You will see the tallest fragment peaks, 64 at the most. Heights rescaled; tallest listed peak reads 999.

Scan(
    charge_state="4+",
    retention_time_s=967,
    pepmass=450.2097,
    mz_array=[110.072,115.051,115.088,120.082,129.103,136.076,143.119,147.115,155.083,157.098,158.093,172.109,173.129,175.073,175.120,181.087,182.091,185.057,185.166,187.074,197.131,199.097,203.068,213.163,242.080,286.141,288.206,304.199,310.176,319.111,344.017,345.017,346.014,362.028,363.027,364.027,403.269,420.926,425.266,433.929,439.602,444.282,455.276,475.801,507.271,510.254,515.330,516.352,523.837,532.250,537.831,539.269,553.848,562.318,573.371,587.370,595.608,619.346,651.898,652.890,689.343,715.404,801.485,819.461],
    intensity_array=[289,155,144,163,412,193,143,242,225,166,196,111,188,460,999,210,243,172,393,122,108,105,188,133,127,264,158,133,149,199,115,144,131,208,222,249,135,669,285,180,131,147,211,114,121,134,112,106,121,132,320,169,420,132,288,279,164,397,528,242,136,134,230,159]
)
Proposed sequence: DSDSGLEQM(+15.99)SIGHHIR
Estimated probability: 0.90
Calculated monoisotopic mass: 1796.8112 Da
Error: -0.8 ppm
Bonds covered: 7 of 15
From protein: Myeloid leukemia factor 2 (MLF2, Q15773)
Residues: 143-158
Order not shown by the fragments: D1-S2, D3-M9, S10-I11
Fragment assignments: y1+ 175.120; y2+ 288.206; y3+ 425.266; y4+ 562.318; y5+ 619.346; y5++ 310.176; y7+ 819.461; b2+ 203.068; y1-NH3+ 158.093; y6-NH3+ 715.404; y9-NH3++ 539.269; b2-H2O+ 185.057; a2+ 175.073; imm(H) 110.072

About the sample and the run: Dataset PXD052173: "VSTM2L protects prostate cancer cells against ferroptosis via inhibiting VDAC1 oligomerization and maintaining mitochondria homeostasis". The biological material was derived from Homo sapiens. The digesting enzyme was trypsin. Acquisition: HCD on Q Exactive HF.